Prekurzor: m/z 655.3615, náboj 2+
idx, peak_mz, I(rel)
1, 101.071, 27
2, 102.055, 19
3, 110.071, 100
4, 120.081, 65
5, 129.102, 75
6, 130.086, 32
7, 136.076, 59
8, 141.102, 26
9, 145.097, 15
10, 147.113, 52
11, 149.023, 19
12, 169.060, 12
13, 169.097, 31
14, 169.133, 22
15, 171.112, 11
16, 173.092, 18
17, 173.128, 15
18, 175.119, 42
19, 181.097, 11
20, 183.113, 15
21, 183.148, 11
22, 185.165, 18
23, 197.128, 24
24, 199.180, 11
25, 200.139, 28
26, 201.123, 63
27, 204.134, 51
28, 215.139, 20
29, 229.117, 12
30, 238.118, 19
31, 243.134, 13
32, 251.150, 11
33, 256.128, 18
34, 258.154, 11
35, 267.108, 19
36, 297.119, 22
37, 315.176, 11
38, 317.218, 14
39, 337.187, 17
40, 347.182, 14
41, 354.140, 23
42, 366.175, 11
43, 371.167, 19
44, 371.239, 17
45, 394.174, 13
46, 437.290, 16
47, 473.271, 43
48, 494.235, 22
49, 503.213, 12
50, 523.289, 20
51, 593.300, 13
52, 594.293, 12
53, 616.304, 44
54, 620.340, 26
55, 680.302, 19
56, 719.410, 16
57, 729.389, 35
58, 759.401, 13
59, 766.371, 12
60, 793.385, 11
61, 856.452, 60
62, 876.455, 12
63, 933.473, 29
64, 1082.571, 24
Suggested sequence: NIHEVIDTAIGK
P(correct): 99%
Close rivals: -
PTMs: none | Precursor mass error: +3.6 ppm | Intensity explained: 27% | Measured neutral mass: 1308.708 Da | Residues the ladder does not order: N1-E4, I6-A9
Peak identities: 102.055 -> E immonium; 110.071 -> H immonium; 129.102 -> y1-H2O+; 130.086 -> y1-NH3+; 147.113 -> y1+; 200.139 -> a2+; 204.134 -> y2+; 317.218 -> y3+; 347.182 -> b3-H2O+; 366.175 -> int. HEV; 494.235 -> b4+; 593.300 -> b5+

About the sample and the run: The sample derives from Schistosoma mansoni. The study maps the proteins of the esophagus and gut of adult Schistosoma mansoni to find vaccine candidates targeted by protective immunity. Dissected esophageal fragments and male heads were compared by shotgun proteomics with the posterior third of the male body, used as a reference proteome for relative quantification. Sample conditions: material: male head; time: adult, 45 days after mouse infection; sex: male. Digestion protease: trypsin.